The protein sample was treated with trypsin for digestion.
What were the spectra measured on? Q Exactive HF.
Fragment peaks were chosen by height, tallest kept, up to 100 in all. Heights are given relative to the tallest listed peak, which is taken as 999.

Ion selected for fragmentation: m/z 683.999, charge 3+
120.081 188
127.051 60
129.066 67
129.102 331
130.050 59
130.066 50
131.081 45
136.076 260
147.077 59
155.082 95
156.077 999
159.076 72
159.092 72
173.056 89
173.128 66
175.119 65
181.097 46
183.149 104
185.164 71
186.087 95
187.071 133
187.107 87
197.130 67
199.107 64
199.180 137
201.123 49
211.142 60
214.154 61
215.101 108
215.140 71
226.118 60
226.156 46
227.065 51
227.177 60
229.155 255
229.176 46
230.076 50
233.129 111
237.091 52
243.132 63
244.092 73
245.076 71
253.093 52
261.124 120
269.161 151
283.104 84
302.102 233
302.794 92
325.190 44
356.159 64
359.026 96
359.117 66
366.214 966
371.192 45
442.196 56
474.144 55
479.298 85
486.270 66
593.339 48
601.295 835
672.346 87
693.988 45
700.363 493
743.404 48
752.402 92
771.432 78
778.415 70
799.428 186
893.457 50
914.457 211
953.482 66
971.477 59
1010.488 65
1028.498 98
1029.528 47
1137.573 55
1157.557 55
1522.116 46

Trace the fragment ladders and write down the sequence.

The precursor, m/z 683.999 with charge state 3+, has neutral mass 2048.975 Da.

y series (read from the C-terminus; start 19.018, water plus a proton):
y1 156.077: +137.059 = H
y2 269.161: +113.084 = L/I
y3 366.214: +97.053 = P
y4 479.298: +113.084 = L/I
y5 593.339: +114.041 = N
y7 778.415: +185.076 = a mass that would fit A + N, or G + Q
y8 893.457: +115.042 = D
Difference between MH+ and the last y ion: 1156.53 = a gap that this step does not resolve

b ions read from the N-terminal end; the starting point is a proton (1.007):
b? 486.270: +485.263 = a gap that this step does not resolve
b? 601.295: +115.025 = D
b? 700.363: +99.068 = V
b? 799.428: +99.065 = V
b? 914.457: +115.029 = D
b? 971.477: +57.020 = G
b? 1028.498: +57.021 = G
b? 1157.557: +129.059 = E

Partial sequence: [485.263]DVVDGGED[185.076]NLPLH. Leu and Ile weigh the same, so both are written L.

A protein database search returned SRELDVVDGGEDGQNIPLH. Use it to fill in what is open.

485.263: SREL, 485.260 by calculation
185.076: GQ, 185.080 by calculation
The peptide's calculated mass is 2048.976 Da.

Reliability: 99%
Identified fragments: 156.077 y1, 159.076 internal GE-CO, 173.056 internal DG, 183.149 internal IP-CO, 186.087 internal GQ, 187.071 internal GE, 187.107 internal DV-CO, 211.142 internal IP, 215.101 internal DV, 215.140 internal EL-CO, 227.065 internal ED-H2O, 230.076 internal DGG, 243.132 internal EL, 244.092 internal GGE, 245.076 internal ED, 269.161 y2, 356.159 b3-NH3, 366.214 y3, 371.192 internal VVDG, 479.298 y4, 486.270 b4, 593.339 y5, 601.295 b5, 700.363 b6, 771.432 a7, 778.415 y7, 799.428 b7, 893.457 y8, 914.457 b8, 953.482 b9-H2O, 971.477 b9, 1010.488 b10-H2O, 1028.498 b10, 1157.557 b11